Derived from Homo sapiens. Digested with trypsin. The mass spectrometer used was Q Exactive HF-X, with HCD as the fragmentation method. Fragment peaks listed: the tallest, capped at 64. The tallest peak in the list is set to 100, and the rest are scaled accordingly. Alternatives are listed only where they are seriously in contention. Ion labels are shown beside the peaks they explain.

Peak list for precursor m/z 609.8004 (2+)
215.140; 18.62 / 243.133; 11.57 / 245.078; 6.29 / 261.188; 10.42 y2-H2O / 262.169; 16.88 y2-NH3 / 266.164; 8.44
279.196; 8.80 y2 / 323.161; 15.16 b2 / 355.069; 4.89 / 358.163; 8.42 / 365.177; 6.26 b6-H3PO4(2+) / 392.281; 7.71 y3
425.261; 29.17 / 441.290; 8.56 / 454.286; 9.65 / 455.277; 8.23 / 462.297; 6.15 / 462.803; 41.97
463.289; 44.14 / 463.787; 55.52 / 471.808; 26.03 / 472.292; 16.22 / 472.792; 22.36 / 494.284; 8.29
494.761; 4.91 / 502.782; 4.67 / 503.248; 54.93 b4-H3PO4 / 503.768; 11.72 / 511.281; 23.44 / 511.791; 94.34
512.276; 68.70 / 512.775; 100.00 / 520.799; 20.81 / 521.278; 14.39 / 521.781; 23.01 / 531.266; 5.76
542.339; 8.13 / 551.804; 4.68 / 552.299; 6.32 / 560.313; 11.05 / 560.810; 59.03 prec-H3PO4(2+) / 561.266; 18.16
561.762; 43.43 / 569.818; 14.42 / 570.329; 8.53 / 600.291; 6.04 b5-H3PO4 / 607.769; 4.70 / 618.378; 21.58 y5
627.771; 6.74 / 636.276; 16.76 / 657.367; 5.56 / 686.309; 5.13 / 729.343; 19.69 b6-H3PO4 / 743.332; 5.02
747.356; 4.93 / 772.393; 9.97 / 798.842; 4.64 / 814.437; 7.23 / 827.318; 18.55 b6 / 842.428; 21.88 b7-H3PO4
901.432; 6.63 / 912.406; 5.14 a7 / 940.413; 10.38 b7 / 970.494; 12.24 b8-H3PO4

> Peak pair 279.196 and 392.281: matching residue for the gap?
The residue matching the gap of 113.085 is leucine or isoleucine (L/I), residue mass 113.084.

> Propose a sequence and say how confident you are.
R[Label:13C(6)]C[Carbamidomethyl]PT[Phospho]PEIQK[Label:2H(4)]
Probability: 0.99

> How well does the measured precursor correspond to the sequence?
Referenced to the computed m/z of 609.8009, the error is -0.9 ppm.

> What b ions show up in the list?
b2, b6 and b7.

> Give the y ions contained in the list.
y2, y3 and y5.

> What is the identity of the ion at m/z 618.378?
m/z 618.378: y5, the last 5 residues (PEIQK), charge 1+.